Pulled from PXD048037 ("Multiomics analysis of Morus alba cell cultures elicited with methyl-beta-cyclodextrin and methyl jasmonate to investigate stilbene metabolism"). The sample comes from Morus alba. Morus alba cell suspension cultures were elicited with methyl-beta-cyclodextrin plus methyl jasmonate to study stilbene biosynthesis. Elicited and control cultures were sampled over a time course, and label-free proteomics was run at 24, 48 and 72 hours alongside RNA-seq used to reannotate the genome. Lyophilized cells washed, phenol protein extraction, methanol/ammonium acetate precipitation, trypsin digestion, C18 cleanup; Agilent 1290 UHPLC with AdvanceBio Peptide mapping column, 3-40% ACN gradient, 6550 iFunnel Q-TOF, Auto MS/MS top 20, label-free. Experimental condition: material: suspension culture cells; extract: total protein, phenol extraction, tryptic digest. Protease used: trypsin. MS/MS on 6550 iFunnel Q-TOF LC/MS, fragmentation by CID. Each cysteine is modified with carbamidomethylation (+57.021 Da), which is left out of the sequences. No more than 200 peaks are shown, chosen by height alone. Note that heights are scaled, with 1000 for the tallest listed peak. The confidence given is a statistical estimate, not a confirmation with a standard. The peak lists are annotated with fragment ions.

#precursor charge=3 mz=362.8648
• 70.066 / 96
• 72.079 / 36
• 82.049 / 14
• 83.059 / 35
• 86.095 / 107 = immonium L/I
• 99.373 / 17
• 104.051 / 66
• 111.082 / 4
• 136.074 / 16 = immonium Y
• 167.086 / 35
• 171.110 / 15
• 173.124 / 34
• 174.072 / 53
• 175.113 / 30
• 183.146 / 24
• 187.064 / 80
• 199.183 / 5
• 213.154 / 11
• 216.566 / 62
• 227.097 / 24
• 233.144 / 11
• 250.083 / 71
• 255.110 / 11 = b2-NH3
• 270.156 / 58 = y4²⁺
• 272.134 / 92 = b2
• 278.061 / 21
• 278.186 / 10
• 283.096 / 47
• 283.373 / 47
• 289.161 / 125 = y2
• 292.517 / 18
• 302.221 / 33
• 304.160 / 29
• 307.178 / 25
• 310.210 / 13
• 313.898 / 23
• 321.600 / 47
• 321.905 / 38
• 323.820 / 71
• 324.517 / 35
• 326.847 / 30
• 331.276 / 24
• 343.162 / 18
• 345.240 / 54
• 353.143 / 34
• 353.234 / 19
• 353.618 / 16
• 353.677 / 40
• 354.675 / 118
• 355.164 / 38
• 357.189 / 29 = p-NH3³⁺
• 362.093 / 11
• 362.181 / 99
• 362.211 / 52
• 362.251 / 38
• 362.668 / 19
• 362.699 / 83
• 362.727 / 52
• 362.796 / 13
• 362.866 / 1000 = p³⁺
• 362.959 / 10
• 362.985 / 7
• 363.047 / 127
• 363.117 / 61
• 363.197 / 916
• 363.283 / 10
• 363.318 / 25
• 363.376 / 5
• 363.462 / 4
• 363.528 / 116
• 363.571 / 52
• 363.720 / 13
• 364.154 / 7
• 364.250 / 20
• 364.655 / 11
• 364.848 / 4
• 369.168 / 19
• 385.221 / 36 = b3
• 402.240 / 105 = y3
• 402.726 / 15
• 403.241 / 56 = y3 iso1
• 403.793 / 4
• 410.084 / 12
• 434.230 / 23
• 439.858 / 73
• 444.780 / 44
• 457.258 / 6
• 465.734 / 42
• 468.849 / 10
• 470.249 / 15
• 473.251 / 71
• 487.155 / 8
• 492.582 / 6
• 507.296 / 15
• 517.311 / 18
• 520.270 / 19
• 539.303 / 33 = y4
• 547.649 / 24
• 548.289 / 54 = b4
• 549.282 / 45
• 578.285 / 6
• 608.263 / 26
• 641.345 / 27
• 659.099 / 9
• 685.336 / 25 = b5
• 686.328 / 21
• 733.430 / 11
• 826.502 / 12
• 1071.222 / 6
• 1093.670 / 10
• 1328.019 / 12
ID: DRLYHLNR
Match confidence: confident, 99%
Formula: C47H75N17O13
Precursor error: -0.4 ppm
Share of listed intensity explained: 31%
Bonds covered: 5 of 7
Neutral mass: 1085.573 Da